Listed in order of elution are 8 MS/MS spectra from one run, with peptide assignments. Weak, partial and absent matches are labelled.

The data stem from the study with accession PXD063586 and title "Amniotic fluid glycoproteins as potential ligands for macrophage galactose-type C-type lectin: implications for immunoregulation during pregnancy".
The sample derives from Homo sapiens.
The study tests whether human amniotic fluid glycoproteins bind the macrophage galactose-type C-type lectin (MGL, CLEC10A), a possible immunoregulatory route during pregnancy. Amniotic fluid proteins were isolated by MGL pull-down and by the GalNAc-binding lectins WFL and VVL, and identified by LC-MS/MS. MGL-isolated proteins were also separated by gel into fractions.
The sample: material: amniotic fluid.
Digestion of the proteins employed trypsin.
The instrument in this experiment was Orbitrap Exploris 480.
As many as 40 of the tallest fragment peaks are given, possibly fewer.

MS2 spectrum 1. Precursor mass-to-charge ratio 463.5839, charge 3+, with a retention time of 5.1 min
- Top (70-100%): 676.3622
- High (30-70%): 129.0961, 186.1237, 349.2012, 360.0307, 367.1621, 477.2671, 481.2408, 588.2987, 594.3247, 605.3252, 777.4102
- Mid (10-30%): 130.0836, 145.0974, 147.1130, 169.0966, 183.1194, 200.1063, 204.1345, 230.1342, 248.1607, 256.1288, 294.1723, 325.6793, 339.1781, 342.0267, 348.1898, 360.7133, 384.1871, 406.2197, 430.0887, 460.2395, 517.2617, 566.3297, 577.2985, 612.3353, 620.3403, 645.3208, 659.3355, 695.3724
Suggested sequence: [Carbamidomethyl]-ESKPLTAQQTTK (about even, 50%); or ESK[Carbamidomethyl]PLTAQQTTK (less likely, 20%)
Too few site-determining ions to place the modification firmly.
Measured neutral mass: 1387.730 Da
Peaks accounted for, assuming the first: 147.11 [y1]; 230.13 [y4-H2O²⁺]; 248.16 [y2]; 348.19 [b6-H2O²⁺]; 384.19 [b3-H2O]; 460.24 [y4-NH3]; 477.27 [y4]; 481.24 [b4-H2O]; 588.30 [y5-NH3]; 594.32 [b5-H2O]; 605.33 [y5]; 612.34 [b5]; 659.34 [y6-NH3]; 676.36 [y6]; 695.37 [b6-H2O]; 777.41 [y7]

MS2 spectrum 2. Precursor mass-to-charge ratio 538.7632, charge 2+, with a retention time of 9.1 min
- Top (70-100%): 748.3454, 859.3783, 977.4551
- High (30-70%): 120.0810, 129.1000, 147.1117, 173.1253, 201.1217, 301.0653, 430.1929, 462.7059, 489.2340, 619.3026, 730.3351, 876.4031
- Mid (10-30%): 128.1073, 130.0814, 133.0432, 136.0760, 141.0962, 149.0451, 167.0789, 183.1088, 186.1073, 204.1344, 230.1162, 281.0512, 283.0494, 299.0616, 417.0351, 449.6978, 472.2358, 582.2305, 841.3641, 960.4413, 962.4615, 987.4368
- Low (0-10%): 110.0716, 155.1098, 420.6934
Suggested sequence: VTQEFH[Carbamidomethyl]MK (about even, 55%); or VTQEFHM[Carbamidomethyl]K (less likely, 20%)
Too few site-determining ions to place the modification firmly.
Measured neutral mass: 1075.512 Da
Peaks accounted for, assuming the first: 110.07 [imm H]; 120.08 [imm F]; 147.11 [y1]; 173.13 [a2]; 201.12 [b2]; 430.19 [y6-NH3²⁺]; 472.24 [y3]; 489.23 [y7²⁺]; 619.30 [y4]; 730.34 [y5-H2O]; 748.35 [y5]; 859.38 [y6-NH3]; 876.40 [y6]; 960.44 [y7-NH3]; 977.46 [y7]

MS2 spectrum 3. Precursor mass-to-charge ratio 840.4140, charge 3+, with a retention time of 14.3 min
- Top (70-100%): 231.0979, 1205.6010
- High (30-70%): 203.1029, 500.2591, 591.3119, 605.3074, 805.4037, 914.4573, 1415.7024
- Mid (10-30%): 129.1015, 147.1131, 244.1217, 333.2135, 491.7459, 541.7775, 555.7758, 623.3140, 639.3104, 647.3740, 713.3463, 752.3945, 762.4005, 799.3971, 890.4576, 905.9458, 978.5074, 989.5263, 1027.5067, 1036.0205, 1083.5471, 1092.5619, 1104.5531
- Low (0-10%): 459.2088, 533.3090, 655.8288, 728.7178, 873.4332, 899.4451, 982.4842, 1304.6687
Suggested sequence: TEIDKPSQM[Carbamidomethyl]QVTDVQDNSISVK (about even, 60%); or TEIDK[Carbamidomethyl]PSQMQVTDVQDNSISVK (less likely, 10%)
Too few site-determining ions to place the modification firmly.
Measured neutral mass: 2518.220 Da
Peaks accounted for, assuming the first: 129.10 [y1-H2O]; 147.11 [y1]; 203.10 [a2]; 231.10 [b2]; 333.21 [y3]; 459.21 [b4]; 647.37 [y6]; 762.40 [y7]; 873.43 [y8-NH3]; 890.46 [y8]; 899.45 [b8]; 989.53 [y9]; 1104.55 [y10]; 1205.60 [y11]; 1304.67 [y12]

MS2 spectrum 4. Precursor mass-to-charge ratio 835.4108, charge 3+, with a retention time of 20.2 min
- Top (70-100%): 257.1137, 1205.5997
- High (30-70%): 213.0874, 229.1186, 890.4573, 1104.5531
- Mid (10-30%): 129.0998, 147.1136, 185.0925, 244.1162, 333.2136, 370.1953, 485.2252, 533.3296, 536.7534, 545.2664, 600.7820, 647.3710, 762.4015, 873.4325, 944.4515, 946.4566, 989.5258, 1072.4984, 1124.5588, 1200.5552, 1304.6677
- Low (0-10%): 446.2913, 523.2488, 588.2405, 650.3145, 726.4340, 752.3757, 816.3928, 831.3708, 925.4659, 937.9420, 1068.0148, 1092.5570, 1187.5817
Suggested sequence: [Delta:H(2)C(2)]-TEIDKPSQM[Oxidation]QVTDVQDNSISVK (more likely than not, 65%)
Measured neutral mass: 2503.211 Da
Peaks accounted for: 147.11 [y1]; 185.09 [internal PS]; 229.12 [a2]; 257.11 [b2]; 333.21 [y3]; 370.20 [b3]; 485.23 [b4]; 533.33 [y5]; 536.75 [b9²⁺]; 588.24 [internal PSQM[Oxidation]Q]; 600.78 [b10²⁺]; 647.37 [y6]; 650.31 [b11²⁺]; 762.40 [y7]; 873.43 [y8-NH3]; 890.46 [y8]; 925.47 [b8]; 937.94 [y17-NH3²⁺]; 946.46 [y17²⁺]; 989.53 [y9]; 1068.01 [y19²⁺]; 1072.50 [b9]; 1092.56 [y20-CH4SO²⁺]; 1104.55 [y10]; 1124.56 [y20²⁺]; 1187.58 [y11-H2O]; 1200.56 [b10]; 1205.60 [y11]; 1304.67 [y12]

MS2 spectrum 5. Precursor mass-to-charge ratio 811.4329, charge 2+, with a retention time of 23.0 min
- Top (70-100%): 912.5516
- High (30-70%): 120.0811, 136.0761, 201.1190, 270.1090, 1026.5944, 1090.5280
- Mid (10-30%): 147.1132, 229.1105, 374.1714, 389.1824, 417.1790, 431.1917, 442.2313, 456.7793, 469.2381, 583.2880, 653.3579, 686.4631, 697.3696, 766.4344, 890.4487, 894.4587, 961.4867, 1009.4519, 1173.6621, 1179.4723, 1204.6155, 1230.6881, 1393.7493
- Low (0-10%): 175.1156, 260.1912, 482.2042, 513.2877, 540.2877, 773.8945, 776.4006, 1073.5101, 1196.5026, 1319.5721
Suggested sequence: EVYGFNPEGK[Carbamidomethyl]ALLK (more likely than not, 70%)
Measured neutral mass: 1620.851 Da
Peaks accounted for: 120.08 [imm F]; 136.08 [imm Y]; 147.11 [y1]; 374.17 [b3-H2O]; 431.19 [b4-H2O]; 456.78 [y8²⁺]; 469.24 [internal PEGK[Carbamidomethyl]]; 482.20 [internal YGFN]; 653.36 [internal PEGK[Carbamidomethyl]AL]; 686.46 [y6]; 912.55 [y8]; 1026.59 [y9]; 1173.66 [y10]; 1230.69 [y11]; 1393.75 [y12]

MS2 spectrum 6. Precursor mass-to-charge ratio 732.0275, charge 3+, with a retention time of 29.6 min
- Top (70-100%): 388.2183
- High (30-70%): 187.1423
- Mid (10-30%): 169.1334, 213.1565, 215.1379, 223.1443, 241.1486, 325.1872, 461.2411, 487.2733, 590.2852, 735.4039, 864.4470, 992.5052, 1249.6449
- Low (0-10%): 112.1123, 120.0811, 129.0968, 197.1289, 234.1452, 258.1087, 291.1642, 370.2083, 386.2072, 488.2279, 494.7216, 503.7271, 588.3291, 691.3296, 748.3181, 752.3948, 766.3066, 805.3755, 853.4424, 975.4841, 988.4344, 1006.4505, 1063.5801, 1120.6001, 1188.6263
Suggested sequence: [Delta:H(2)C(2)]-ITYGETGGNSPVQEFTVPGSK (highly likely, 85%)
Modified residues: an acetaldehyde adduct on the N-terminus
Share of listed intensity explained: 67%
Taxon: Homo sapiens
Measured neutral mass: 2193.061 Da
Residues whose order the peaks leave open: I1-G4, N9-S10, P11-V12, T16-V17, S20-K21
Peaks accounted for: 112.11 [a1]; 120.08 [imm F]; 169.13 [internal PV-CO]; 197.13 [internal PV]; 213.16 [a2]; 223.14 [b2-H2O]; 234.15 [y2]; 258.11 [internal QE]; 291.16 [y3]; 325.19 [internal PVQ]; 370.21 [y4-H2O]; 386.21 [b3-H2O]; 388.22 [y4]; 461.24 [b4]; 588.33 [y6]; 590.29 [b5]; 691.33 [b6]; 735.40 [y7]; 805.38 [b8]; 864.45 [y8]; 975.48 [y9-NH3]; 988.43 [b10-H2O]; 992.51 [y9]; 1006.45 [b10]; 1188.63 [y11]

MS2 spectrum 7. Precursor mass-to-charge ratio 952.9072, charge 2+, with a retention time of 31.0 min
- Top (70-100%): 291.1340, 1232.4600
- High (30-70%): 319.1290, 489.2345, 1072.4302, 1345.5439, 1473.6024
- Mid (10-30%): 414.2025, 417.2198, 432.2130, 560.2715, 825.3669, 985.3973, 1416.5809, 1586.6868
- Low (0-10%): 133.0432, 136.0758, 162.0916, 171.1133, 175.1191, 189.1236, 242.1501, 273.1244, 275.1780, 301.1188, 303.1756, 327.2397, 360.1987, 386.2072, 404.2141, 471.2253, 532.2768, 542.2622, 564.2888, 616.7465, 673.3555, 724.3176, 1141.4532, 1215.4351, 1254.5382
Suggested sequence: [Delta:H(2)C(2)]-EYLGAIC[Carbamidomethyl]SC[Carbamidomethyl]TC[Carbamidomethyl]FGGQR (more likely than not, 80%)
Measured neutral mass: 1903.800 Da
Peaks accounted for: 133.04 [imm C(cam)]; 136.08 [imm Y]; 171.11 [internal LG]; 175.12 [y1]; 242.15 [internal LGA]; 291.13 [a2]; 301.12 [b2-H2O]; 303.18 [y2]; 319.13 [b2]; 360.20 [y3]; 404.21 [a3]; 414.20 [b3-H2O]; 417.22 [y4]; 432.21 [b3]; 471.23 [b4-H2O]; 489.23 [b4]; 532.28 [a5]; 542.26 [b5-H2O]; 560.27 [b5]; 564.29 [y5]; 673.36 [b6]; 724.32 [y6]; 825.37 [y7]; 985.40 [y8]; 1072.43 [y9]; 1215.44 [y10-NH3]; 1232.46 [y10]; 1345.54 [y11]; 1416.58 [y12]; 1473.60 [y13]; 1586.69 [y14]

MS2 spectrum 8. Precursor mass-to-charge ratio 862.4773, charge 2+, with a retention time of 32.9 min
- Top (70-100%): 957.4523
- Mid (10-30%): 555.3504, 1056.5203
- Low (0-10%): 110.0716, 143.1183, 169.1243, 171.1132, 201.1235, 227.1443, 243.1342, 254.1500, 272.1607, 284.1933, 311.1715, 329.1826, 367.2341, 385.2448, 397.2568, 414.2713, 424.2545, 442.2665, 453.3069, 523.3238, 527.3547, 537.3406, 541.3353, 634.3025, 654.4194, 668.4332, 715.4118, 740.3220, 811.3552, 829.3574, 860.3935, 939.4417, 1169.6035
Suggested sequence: GIISALLVPPETE[Carbamidomethyl]EAK (about even, 55%); or GIISALLVPPETEE[Carbamidomethyl]AK (less likely, 10%)
Too few site-determining ions to place the modification firmly.
Measured neutral mass: 1722.940 Da
Peaks accounted for, assuming the first: 143.12 [a2]; 171.11 [b2]; 201.12 [y2-NH3]; 254.15 [internal ISA-H2O]; 272.16 [internal ISA]; 284.19 [b3]; 329.18 [y3-H2O]; 385.24 [internal IISA]; 414.27 [a5]; 424.25 [b5-H2O]; 442.27 [b5]; 527.35 [a6]; 537.34 [b6-H2O]; 555.35 [b6]; 634.30 [y5]; 668.43 [b7]; 860.39 [y7]; 939.44 [y8-H2O]; 957.45 [y8]; 1056.52 [y9]; 1169.60 [y10]